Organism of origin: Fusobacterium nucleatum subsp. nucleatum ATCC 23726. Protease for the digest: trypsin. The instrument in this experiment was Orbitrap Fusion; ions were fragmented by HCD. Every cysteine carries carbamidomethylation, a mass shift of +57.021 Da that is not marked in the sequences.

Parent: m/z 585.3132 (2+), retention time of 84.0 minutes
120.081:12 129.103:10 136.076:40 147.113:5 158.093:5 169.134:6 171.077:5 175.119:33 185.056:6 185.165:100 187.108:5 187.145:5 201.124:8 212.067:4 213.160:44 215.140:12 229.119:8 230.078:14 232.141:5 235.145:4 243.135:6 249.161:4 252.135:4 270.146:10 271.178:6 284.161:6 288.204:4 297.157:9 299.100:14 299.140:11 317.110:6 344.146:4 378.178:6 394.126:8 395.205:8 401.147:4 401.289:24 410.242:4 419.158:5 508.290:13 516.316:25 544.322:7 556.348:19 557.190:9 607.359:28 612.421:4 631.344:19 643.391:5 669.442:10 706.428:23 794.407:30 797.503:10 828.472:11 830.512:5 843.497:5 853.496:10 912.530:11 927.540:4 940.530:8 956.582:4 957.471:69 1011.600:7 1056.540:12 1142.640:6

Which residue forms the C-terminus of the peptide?
R (arginine).

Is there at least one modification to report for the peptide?
No modification to report.

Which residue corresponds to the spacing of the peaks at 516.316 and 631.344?
The residue mass of aspartate (D) is 115.027, which matches the gap of 115.028.

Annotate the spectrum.
175.119 → y(1)
288.204 → y(2)
401.289 → y(3)
516.316 → y(4)
631.344 → y(5)
794.407 → y(6)
957.471 → y(7)
1056.540 → y(8)
213.160 → b(2)
158.093 → y(1)-17
271.178 → y(2)-17
185.165 → a(2)
201.124 → internal DI-28
229.119 → internal DI
344.146 → internal DDI
394.126 → internal YDD
557.190 → internal YYDD
136.076 → Y immonium

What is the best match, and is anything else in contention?
IVYYDDILR
Certainty: very high

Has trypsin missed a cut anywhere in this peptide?
Missed cleavages: none.

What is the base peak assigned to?
It is a(2) at m/z 185.165: the first 2 residues (IV), charge 1+, minus CO.

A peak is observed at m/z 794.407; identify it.
Identity of m/z 794.407: y(6) - the last 6 residues (YDDILR), charge 1+.